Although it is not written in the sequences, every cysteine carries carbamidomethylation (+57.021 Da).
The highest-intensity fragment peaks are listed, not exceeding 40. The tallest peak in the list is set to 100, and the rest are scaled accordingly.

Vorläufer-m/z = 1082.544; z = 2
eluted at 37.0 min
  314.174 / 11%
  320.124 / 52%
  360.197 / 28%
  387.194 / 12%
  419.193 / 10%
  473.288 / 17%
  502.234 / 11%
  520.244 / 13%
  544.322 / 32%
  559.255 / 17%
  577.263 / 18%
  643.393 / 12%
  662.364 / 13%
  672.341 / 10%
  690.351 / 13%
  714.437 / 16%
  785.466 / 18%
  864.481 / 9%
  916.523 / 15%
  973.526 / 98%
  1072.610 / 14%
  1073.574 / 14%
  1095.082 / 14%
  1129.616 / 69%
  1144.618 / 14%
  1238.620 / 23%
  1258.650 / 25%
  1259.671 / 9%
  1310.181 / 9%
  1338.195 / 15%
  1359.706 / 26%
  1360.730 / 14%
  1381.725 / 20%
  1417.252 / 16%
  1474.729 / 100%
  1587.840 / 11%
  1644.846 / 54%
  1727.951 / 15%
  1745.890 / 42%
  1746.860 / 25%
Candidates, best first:
1) DGFVTGIDTEGVGMAAVALGAGR [90%]
Formula: C92H150N26O32S
Bond coverage: 16 of 22
Protein's organism: Myxococcus xanthus
Observed mass: 2163.073 Da
What each peak is: 360.197 [y4], 473.288 [y5], 544.322 [y6], 643.393 [y7], 714.437 [y8], 785.466 [y9], 973.526 [y11], 1072.610 [y12], 1129.616 [y13], 1258.650 [y14], 1359.706 [y15], 1474.729 [y16], 1587.840 [y17], 1644.846 [y18], 1745.890 [y19], 320.124 [b3], 419.193 [b4], 520.244 [b5], 577.263 [b6], 690.351 [b7], 502.234 [b5-18], 559.255 [b6-18], 672.341 [b7-18]

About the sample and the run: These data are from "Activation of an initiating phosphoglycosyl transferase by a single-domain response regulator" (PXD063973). Sample organism: Myxococcus xanthus DK 1622. Experimental condition: strain: DK1622 background; material: cells. The digestion used trypsin. Tandem mass spectra were obtained on Orbitrap Exploris 480 by means of HCD fragmentation.